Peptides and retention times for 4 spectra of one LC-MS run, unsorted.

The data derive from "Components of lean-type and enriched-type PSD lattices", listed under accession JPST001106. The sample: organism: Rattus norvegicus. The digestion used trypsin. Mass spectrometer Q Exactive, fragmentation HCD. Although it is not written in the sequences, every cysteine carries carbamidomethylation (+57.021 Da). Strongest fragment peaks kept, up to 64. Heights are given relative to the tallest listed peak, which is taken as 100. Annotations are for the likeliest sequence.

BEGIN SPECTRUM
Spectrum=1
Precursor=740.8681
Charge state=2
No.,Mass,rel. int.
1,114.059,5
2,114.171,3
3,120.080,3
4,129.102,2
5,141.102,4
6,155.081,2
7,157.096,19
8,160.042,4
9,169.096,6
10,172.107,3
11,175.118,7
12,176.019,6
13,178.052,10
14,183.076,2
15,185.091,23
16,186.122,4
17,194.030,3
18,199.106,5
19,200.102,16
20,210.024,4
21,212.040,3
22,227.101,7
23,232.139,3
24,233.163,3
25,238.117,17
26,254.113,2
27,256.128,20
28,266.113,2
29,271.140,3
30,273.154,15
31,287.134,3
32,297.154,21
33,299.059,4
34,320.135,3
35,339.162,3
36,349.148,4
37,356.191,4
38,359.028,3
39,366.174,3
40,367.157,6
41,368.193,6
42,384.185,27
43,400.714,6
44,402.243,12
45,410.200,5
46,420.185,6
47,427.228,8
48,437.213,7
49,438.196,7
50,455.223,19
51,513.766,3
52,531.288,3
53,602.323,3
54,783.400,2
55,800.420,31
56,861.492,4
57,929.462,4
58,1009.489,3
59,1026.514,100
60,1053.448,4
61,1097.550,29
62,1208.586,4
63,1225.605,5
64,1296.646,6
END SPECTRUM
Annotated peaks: 175.118 = y1 +R, 232.139 = y2 +G, 402.243 = y4 +GL, 531.288 = y5 +E, 602.323 = y6 +A, 800.420 = y8 +PT, 400.714 = y8²⁺, 929.462 = y9 +E, 1026.514 = y10 +P, 513.766 = y10²⁺, 1097.550 = y11 +A, 1225.605 = y12 +Q, 1296.646 = y13 +A, 185.091 = b2 +SP, 256.128 = b3 +A, 384.185 = b4 +Q, 455.223 = b5 +A, 783.400 = y8-NH3, 1009.489 = y10-NH3, 1208.586 = y12-NH3, 238.117 = b3-H2O, 366.174 = b4-H2O, 367.157 = b4-NH3, 437.213 = b5-H2O, 438.196 = b5-NH3, 157.096 = a2, 356.191 = a4, 427.228 = a5, 141.102 = int. PA-CO, 169.096 = int. PA, 172.107 = int. AQ-CO, 199.106 = int. PT, 200.102 = int. AQ, 227.101 = int. PE, 271.140 = int. AQA, 297.154 = int. PAQ, 368.193 = int. PAQA
Proposed sequence: SPAQAPEPTAEGLGR
ID confidence: 99%
Competing matches: none in contention
Retention time: 34.3 min

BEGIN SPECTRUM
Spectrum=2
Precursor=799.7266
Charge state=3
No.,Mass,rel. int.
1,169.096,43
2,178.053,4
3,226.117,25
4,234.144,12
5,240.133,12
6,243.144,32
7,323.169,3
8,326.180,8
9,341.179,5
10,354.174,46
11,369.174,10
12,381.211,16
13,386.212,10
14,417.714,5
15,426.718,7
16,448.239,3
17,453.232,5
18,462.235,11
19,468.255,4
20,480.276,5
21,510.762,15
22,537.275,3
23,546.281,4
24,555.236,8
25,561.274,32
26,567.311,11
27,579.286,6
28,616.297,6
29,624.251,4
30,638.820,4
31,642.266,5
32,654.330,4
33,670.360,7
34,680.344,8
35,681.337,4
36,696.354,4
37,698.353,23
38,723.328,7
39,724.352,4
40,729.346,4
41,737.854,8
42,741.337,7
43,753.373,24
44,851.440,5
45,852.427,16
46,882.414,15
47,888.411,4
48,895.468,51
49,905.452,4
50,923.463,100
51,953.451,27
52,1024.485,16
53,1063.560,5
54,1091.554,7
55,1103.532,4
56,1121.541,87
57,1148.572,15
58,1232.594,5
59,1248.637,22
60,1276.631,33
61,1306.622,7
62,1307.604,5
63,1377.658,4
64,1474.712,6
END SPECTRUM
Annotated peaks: 234.144 = y2 +SK, 381.211 = y3 +F, 480.276 = y4 +V, 567.311 = y5 +S, 696.354 = y6 +E, 753.373 = y7 +G, 882.414 = y8 +E, 953.451 = y9 +A, 1024.485 = y10 +A, 1121.541 = y11 +P, 561.274 = y11²⁺, 1306.622 = y13 +GQ, 1377.658 = y14 +A, 1474.712 = y15 +P, 737.854 = y15²⁺, 386.212 = b4, 698.353 = b8, 852.427 = b10 +PG, 426.718 = b10²⁺, 923.463 = b11 +A, 462.235 = b11²⁺, 510.762 = b12²⁺ +P, 1091.554 = b13 +A, 546.281 = b13²⁺, 1148.572 = b14 +G, 1276.631 = b15 +Q, 638.820 = b15²⁺, 1103.532 = y11-H2O, 616.297 = y12-H2O²⁺, 729.346 = y15-NH3²⁺, 680.344 = b8-H2O, 417.714 = b10-H2O²⁺, 905.452 = b11-H2O, 453.232 = b11-H2O²⁺, 537.275 = b13-H2O²⁺, 670.360 = a8, 895.468 = a11, 1063.560 = a13, 1248.637 = a15, 169.096 = int. AP, 226.117 = int. QP, 240.133 = int. APA, 323.169 = int. PGAP, 354.174 = int. PAGQ, 369.174 = int. PAAE, 555.236 = int. PAAEGE
Proposed sequence: TGARPGGTPGAPAGQPAAEGESVFSK
ID confidence: 99%
Competing matches: none in contention
Retention time: 37.3 min

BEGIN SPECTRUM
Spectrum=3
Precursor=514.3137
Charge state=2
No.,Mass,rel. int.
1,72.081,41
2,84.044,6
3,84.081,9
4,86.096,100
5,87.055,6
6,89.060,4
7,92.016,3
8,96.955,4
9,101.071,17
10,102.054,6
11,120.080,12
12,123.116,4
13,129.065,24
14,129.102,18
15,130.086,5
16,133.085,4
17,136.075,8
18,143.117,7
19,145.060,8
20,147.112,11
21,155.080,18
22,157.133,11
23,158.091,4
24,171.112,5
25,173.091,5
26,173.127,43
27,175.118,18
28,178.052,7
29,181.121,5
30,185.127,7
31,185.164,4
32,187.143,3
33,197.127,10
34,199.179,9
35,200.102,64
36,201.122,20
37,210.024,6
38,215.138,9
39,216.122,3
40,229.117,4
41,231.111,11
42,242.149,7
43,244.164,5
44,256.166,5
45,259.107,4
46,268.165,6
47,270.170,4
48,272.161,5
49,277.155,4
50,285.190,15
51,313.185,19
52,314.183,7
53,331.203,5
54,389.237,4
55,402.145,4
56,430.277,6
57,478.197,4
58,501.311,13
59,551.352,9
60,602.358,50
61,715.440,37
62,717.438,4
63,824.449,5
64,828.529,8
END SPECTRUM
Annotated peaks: 175.118 = y1 +R, 331.203 = y3 +GV, 430.277 = y4 +V, 501.311 = y5 +A, 602.358 = y6 +T, 715.440 = y7 +I, 828.529 = y8 +L, 129.065 = b2 +GA, 200.102 = b3 +A, 313.185 = b4 +L, 158.091 = y1-NH3, 314.183 = y3-NH3, 101.071 = a2, 285.190 = a4, 143.117 = int. AV-CO, 155.080 = int. TA-H2O, 157.133 = int. AL-CO, 171.112 = int. AV, 173.091 = int. TA, 185.127 = int. AL, 187.143 = int. IT-CO, 197.127 = int. IT-H2O, 215.138 = int. IT, 256.166 = int. AAL, 272.161 = int. TAV, 72.081 = imm V, 86.096 = imm L/I
Proposed sequence: GAALITAVGVR
ID confidence: 99%
Competing matches: none in contention
Retention time: 41.8 min

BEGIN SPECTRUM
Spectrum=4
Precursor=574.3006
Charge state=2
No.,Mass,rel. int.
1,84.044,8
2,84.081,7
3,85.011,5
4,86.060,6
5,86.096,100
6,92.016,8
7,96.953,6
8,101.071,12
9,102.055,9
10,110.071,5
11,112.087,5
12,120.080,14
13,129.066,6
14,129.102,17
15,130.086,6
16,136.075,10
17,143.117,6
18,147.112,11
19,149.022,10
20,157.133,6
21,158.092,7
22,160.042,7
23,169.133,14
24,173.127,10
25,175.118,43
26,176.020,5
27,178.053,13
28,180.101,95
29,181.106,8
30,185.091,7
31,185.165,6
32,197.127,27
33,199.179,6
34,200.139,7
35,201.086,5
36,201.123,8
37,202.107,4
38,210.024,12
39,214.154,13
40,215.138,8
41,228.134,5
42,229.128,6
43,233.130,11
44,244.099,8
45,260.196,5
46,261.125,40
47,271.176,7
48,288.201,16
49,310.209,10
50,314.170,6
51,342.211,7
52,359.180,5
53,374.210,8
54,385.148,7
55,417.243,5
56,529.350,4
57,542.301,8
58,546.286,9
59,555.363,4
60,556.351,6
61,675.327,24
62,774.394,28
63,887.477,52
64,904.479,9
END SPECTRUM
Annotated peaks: 175.118 = y1 +R, 288.201 = y2 +L, 417.243 = y3 +E, 546.286 = y4 +E, 675.327 = y5 +E, 774.394 = y6 +V, 887.477 = y7 +L, 261.125 = b2 +LM[Oxidation], 374.210 = b3 +L, 158.092 = y1-NH3, 271.176 = y2-NH3, 197.127 = b2-CH4SO, 310.209 = b3-CH4SO, 233.130 = a2, 542.301 = parent-CH4SO²⁺, 84.044 = imm E-H2O, 86.096 = imm L/I, 102.055 = imm E, 112.087 = imm R-NH3
Proposed sequence: LM[Oxidation]LVEEELR
ID confidence: 99%
Competing matches: none in contention
Retention time: 43.0 min